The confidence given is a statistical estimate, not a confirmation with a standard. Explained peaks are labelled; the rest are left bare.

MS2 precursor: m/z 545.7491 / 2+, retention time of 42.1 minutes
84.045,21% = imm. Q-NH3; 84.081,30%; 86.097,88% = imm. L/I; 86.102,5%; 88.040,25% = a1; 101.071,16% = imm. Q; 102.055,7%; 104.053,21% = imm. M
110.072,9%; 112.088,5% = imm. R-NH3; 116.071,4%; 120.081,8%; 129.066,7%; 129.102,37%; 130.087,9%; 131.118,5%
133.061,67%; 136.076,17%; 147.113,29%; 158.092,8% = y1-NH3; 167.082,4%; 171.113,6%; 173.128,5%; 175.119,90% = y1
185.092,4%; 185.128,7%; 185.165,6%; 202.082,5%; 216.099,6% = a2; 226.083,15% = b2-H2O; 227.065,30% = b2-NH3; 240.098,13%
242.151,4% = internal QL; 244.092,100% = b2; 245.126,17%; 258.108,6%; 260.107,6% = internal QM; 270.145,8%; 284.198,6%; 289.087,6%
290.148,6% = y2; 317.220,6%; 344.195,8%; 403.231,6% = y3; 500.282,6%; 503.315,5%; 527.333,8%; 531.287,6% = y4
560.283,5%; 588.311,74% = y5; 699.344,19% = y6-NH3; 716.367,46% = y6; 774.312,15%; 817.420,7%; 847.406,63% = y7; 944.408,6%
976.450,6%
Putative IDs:
- DQMQGQLDR (confidence 99%)
Modified residues: none
Elemental formula: C42H71N15O17S
Theoretical neutral mass: 1089.4873 Da
Share of listed intensity explained: 62%
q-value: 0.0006
Protein match: Pleckstrin homology domain containing, family A member 5 (Plekha5, E9Q6H8)
Protein positions: 837-845
Organism: Mus musculus
Residues the ladder does not order: D1-Q2

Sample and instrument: Species sampled: Mus musculus. Sample conditions: material: whole brain lysate immunoprecipitate; treatment: control IgG IP; extract: gel plug in-gel tryptic digest. For digestion, trypsin was used. These spectra were measured on Q Exactive Plus.